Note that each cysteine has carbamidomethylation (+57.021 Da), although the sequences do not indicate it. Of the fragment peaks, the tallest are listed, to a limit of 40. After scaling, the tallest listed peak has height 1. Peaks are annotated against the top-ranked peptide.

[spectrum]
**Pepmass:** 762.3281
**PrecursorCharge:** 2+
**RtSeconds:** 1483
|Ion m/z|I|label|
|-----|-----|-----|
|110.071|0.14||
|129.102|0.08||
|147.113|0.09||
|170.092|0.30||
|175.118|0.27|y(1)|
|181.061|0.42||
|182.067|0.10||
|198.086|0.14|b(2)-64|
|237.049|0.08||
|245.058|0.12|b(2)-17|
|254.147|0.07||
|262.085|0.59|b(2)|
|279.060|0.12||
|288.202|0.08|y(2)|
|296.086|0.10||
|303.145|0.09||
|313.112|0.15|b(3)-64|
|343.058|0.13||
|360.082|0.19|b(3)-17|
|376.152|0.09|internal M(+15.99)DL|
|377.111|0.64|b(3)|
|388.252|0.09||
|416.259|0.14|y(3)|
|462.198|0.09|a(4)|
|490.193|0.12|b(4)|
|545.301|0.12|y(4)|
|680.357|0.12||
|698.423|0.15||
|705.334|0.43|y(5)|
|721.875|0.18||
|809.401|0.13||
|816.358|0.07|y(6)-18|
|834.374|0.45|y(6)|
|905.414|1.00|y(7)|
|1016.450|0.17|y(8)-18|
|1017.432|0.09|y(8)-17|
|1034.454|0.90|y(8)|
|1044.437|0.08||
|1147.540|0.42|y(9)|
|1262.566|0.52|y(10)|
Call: NM(+15.99)DLEAECEQLR
Match confidence: 0.99
Other possibilities: none found
Modified residues: oxidation on M2; Elemental formula: C59H98N18O25S2; Calculated mass: 1522.6392 Da; Precursor mass error: +1.6 ppm; Explained intensity: 73%; Bonds covered: 10 of 11; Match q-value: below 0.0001; Observed mass: 1522.642 Da; Residues whose order the peaks leave open: N1-M2

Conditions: Cleaved with trypsin. Fragmentation by HCD; spectra measured on Q Exactive.